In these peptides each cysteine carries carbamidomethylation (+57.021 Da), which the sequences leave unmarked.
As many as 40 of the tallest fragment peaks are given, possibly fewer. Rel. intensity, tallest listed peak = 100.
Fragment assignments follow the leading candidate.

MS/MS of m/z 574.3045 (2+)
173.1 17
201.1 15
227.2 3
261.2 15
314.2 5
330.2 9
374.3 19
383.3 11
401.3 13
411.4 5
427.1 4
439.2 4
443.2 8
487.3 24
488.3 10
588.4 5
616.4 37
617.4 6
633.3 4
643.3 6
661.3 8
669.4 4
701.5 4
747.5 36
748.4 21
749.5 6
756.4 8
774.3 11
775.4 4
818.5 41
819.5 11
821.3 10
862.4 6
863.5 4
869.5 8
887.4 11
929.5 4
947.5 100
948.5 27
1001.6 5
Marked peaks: 261.2 y2 +NK; 374.3 y3 +I; 487.3 y4 +L; 616.4 y5 +E; 747.5 y6 +M; 818.5 y7 +A; 947.5 y8 +E; 201.1 b2 +SI; 330.2 b3 +E; 401.3 b4 +A; 661.3 b6 +ME; 774.3 b7 +L; 887.4 b8 +I; 1001.6 b9 +N; 929.5 y8-H2O; 383.3 b4-H2O; 643.3 b6-H2O; 756.4 b7-H2O; 869.5 b8-H2O; 173.1 a2; 633.3 a6; 488.3 y4 13C; 617.4 y5 13C; 748.4 y6 13C; 775.4 b7 13C; 819.5 y7 13C; 948.5 y8 13C
Top hit: SIEAMELINK
Est. probability: 0.99
Modified residues: none | Calculated mass: 1146.5955 Da | Precursor mass error: -0.9 ppm | Explained intensity: 88% | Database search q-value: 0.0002

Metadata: Sample details: organism: Bdellovibrio bacteriovorus; material: cells; extract: sucrose gradient top fraction (soluble cytosolic proteins); method: LTQ Orbitrap Velos, CID, 120 min stepped gradient. Digestion: trypsin. Acquired with CID fragmentation. Fragment masses are of low resolution, good to about 0.5 m/z.